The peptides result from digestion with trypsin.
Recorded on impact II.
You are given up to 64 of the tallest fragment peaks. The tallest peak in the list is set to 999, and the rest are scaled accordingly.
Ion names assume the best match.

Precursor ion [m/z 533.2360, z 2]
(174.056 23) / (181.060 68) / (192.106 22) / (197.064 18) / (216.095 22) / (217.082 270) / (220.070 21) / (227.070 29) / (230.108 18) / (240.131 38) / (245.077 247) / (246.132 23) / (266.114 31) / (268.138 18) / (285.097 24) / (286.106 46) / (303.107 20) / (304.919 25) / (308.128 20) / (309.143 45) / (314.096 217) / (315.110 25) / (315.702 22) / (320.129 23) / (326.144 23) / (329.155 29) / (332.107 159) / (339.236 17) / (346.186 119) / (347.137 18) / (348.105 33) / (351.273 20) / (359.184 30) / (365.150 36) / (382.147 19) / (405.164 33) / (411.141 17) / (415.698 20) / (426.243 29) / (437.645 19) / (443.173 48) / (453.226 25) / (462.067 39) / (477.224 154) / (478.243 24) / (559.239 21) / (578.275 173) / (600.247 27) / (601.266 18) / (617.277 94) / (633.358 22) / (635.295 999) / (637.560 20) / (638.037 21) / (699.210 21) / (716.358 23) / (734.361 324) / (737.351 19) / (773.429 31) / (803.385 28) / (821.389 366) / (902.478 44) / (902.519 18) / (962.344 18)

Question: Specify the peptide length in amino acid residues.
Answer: It contains 10 residues.

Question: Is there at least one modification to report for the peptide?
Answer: No, none to report.

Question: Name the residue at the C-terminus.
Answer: R = arginine.

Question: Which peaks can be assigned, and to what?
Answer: 217.082 a2 | 227.070 b2-18 | 245.077 b2 | 309.143 y6-18^2 | 314.096 b3-18 | 329.155 y3-17 | 332.107 b3 | 346.186 y3 | 347.137 int(GTMG) | 477.224 y4 | 578.275 y5 | 617.277 y6-18 | 635.295 y6 | 716.358 y7-18 | 734.361 y7 | 803.385 y8-18 | 821.389 y8

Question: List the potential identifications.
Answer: DESVGTMGNR (99%)

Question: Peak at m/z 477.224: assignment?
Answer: m/z 477.224: y4, the last 4 residues (MGNR), charge 1+.